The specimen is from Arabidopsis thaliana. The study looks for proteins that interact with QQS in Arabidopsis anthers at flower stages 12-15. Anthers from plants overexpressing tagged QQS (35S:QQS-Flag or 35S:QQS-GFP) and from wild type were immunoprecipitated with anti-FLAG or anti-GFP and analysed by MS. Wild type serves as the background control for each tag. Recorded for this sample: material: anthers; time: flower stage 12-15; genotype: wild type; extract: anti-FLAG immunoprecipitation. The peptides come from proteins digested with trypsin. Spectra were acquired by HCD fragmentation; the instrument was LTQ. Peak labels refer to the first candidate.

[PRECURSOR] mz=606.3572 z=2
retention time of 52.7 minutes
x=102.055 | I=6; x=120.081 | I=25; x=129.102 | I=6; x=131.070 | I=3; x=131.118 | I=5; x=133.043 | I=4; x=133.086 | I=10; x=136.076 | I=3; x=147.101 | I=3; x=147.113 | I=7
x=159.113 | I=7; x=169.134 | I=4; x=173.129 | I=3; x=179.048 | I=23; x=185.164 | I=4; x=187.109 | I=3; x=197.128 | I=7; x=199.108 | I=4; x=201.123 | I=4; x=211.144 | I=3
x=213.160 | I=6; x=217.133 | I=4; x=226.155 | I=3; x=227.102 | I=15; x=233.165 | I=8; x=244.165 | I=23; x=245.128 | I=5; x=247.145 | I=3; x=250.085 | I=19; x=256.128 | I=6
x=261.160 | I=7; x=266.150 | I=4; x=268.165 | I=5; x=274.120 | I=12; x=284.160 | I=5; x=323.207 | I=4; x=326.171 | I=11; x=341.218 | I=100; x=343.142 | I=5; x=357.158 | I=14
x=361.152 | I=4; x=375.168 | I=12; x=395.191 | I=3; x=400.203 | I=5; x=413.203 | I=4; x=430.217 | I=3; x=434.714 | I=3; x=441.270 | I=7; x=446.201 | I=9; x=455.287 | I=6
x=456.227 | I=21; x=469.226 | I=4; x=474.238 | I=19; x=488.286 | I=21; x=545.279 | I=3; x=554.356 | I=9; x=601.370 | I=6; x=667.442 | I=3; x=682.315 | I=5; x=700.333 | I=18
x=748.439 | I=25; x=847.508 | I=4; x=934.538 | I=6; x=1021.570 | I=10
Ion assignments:
y1	179.048
y2	250.085
y5	545.279
b2	213.160
b4	441.270
b5	554.356
b6	667.442
a2	185.164
immonium E	102.055
immonium C(cam)	133.043
Rank 1: IVVELIVPVAC(cam) (very likely, 90%)
Modifications: carbamidomethylation on C11 | Molecular formula: C56H98N12O15S | Error: +0.3 ppm | Intensity explained: 14% | Bond coverage: 6 of 10